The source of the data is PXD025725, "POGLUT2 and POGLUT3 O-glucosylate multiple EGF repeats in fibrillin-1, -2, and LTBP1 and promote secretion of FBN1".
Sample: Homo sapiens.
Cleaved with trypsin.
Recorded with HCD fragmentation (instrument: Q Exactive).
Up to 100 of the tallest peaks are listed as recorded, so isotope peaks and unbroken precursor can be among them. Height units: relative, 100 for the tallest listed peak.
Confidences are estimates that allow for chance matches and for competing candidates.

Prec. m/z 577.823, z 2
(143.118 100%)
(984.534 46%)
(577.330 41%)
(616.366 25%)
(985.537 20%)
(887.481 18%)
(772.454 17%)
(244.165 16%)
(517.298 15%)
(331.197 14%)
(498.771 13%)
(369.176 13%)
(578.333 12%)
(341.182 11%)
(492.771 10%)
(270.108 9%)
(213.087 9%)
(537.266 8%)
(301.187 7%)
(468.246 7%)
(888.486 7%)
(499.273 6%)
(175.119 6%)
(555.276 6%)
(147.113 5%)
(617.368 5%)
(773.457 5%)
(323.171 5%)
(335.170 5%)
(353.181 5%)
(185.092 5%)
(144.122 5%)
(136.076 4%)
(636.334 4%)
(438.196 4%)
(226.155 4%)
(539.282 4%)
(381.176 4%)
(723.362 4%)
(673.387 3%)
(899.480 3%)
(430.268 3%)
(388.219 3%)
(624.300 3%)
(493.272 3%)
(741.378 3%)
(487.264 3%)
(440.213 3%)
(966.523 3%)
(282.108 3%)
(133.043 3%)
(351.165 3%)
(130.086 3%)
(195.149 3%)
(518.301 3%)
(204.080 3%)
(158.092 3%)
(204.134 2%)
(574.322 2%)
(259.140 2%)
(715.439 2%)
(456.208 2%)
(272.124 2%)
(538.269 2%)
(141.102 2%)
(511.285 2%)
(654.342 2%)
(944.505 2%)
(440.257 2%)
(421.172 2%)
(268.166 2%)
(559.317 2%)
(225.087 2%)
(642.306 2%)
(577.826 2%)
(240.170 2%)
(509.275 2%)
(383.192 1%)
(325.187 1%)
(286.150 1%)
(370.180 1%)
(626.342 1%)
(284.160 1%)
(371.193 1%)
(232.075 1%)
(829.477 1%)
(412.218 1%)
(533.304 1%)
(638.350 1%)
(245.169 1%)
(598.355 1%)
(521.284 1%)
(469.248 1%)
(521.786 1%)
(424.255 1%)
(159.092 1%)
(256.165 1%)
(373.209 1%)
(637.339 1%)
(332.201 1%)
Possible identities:
1. (cam)-IPDGVVSVSPK (0.90)
PTMs: carbamidomethylation on the N-terminus
Monoisotopic mass: 1153.6343 Da
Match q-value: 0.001
Organism: Homo sapiens
Measured neutral mass: 1153.631 Da
Marked peaks: 143.118 is a1 | 984.534 is y10 | 616.366 is y6 | 985.537 is y10 13C | 887.481 is y9 | 772.454 is y8 | 244.165 is y2 | 517.298 is y5 | 331.197 is y3 | 369.176 is int PDGV | 492.771 is y10^2 | 270.108 is int PDG | 213.087 is int PD | 468.246 is int PDGVV | 888.486 is y9 13C | 555.276 is int PDGVVS | 147.113 is y1 | 617.368 is y6 13C | 773.457 is y8 13C | 185.092 is int SP | 144.122 is a1 13C | 226.155 is y2-18 | 539.282 is b5 | 430.268 is y4 | 493.272 is y10^2 13C | 440.213 is b4 | 966.523 is y10-18 | 130.086 is y1-17 | 518.301 is y5 13C | 715.439 is y7 | 272.124 is int DGV | 511.285 is a5 | 268.166 is b2 | 577.826 is precursor^2 | 240.170 is a2 | 383.192 is b3 | 370.180 is int PDGV 13C | 284.160 is int VSP | 371.193 is int DGVV | 412.218 is a4 | 638.350 is b6 | 245.169 is y2 13C | 598.355 is y6-18 | 469.248 is int PDGVV 13C | 256.165 is int GVV | 373.209 is int VSVS | 332.201 is y3 13C